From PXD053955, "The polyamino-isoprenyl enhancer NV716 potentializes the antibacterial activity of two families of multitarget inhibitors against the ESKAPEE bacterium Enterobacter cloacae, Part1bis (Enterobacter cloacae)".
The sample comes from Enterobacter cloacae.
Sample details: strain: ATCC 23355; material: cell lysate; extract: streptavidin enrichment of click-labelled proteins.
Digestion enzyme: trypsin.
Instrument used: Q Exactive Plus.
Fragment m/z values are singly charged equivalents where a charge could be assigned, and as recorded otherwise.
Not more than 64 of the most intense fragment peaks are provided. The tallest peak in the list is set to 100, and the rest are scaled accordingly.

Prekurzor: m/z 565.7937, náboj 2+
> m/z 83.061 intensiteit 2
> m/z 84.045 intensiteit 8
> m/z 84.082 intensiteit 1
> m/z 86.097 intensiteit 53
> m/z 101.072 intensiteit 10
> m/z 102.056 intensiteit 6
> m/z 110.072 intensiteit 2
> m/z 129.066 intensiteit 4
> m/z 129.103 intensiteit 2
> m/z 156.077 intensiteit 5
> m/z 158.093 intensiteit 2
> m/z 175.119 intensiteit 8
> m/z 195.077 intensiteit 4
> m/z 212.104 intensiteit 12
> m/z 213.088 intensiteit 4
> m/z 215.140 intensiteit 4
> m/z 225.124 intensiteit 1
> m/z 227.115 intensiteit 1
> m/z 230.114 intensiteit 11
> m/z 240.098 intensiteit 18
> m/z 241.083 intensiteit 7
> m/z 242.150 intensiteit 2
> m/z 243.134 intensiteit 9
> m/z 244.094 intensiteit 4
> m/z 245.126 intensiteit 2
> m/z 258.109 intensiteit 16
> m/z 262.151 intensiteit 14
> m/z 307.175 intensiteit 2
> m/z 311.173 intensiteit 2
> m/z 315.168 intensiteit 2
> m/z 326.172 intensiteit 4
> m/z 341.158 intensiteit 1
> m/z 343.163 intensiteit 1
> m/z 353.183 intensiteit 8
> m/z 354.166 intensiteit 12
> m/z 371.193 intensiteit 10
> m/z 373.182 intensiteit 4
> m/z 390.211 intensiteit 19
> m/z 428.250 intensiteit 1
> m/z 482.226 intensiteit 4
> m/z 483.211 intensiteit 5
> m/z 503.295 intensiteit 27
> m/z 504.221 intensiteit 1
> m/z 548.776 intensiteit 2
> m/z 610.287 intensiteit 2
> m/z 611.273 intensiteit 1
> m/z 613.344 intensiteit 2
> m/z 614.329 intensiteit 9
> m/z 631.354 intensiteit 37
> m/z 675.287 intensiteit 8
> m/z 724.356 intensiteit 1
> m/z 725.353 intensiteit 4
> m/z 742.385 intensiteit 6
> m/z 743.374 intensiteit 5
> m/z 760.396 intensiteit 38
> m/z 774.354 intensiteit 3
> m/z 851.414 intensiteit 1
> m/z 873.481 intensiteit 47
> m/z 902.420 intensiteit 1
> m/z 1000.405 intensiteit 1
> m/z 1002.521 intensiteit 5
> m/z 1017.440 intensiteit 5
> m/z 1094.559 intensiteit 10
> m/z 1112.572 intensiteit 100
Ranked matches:
1) QELEQLQSR, low
2) QELEQIQSR, low
I/L variants: identical fragment masses.
Precursor neutral mass: 1129.573 Da
Fragment matches (first sequence): 84.045 imm. E-H2O | 86.097 imm. L/I | 101.072 a1 | 102.056 imm. E | 158.093 y1-NH3 | 175.119 y1 | 215.140 int. EL-CO | 225.124 int. EL-H2O | 230.114 a2 | 240.098 b2-H2O | 241.083 b2-NH3 | 242.150 int. QL | 243.134 int. EL | 245.126 y2-NH3 | 258.109 b2 | 262.151 y2 | 307.175 y5-H2O²⁺ | 353.183 b3-H2O | 354.166 b3-NH3 | 371.193 b3 | 373.182 y3-NH3 | 390.211 y3 | 482.226 b4-H2O | 483.211 b4-NH3 | 503.295 y4 | 610.287 b5-H2O | 611.273 b5-NH3 | 613.344 y5-H2O | 614.329 y5-NH3 | 631.354 y5 | 724.356 b6-NH3 | 742.385 y6-H2O | 743.374 y6-NH3 | 760.396 y6 | 873.481 y7 | 1002.521 y8